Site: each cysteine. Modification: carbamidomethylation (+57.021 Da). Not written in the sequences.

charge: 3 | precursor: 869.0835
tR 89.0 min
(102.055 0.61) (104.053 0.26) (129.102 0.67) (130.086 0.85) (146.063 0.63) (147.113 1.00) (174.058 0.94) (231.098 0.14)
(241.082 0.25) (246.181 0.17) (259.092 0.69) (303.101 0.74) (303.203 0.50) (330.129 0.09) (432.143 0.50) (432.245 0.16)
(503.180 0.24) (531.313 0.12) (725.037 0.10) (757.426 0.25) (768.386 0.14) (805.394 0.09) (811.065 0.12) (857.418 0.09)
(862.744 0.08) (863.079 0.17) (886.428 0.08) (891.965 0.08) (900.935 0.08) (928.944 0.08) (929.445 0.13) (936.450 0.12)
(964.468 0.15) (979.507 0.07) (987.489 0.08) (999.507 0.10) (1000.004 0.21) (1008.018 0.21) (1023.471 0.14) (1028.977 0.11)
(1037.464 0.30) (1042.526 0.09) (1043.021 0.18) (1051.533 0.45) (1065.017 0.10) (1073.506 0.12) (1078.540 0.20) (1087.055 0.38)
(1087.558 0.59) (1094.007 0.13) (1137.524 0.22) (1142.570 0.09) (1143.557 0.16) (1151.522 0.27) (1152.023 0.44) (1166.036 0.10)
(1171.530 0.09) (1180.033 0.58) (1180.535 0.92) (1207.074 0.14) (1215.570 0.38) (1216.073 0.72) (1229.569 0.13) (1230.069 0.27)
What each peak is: 102.055: imm E | 104.053: imm M | 129.102: y1-H2O | 130.086: y1-NH3 | 147.113: y1 | 231.098: EE-CO internal | 241.082: EE-H2O internal | 246.181: y2 | 259.092: EE internal | 303.203: y3 | 330.129: EEA internal | 432.245: y4 | 531.313: y5 | 725.037: y21+++ | 757.426: y13++ | 811.065: y23+++ | 863.079: precursor-H2O+++ | 891.965: y16-NH3++ | 979.507: y18++ | 999.507: y19-NH3++ | 1000.004: y19-NH3++ M+1 | 1008.018: y19++ | 1042.526: y20-H2O++ | 1043.021: y20-NH3++ | 1051.533: y20++ | 1078.540: y21-NH3++ | 1087.055: y21++ | 1087.558: y21++ M+1 | 1142.570: y22-H2O++ | 1152.023: b21++ | 1171.530: b22-H2O++ | 1180.535: b22++ | 1230.069: b23++
Interpretation: (carb)-MEEASGSAGNDRVRNLQSEVEGVK
Chance of being right: 30%
Other contenders: anything else (70%)
Neutral mass: 2604.229 Da

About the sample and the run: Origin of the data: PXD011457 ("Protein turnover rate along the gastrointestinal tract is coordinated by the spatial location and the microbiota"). The biological source of the sample is Mus musculus. Recorded for this sample: fraction: SAX fraction pH 11. Digestion of the proteins employed trypsin. Fragmentation mode: HCD.